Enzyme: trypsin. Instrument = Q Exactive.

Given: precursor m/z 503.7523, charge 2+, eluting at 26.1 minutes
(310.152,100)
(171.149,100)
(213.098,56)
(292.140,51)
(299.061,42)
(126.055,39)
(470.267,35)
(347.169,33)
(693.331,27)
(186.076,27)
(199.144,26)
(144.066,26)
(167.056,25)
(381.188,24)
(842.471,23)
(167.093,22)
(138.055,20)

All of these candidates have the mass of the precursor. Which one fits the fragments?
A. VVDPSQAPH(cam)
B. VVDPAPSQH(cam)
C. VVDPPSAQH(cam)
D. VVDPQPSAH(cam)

VVDPSQAPH(cam), labeled A.

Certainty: 0.90
Peak assignments:
ion	m/z
y(1)	213.10
y(2)	310.15
y(3)	381.19
y(6)	693.33
y(6) 2+	347.17
b(2)	199.14
y(2)-H2O	292.14
a(2)	171.15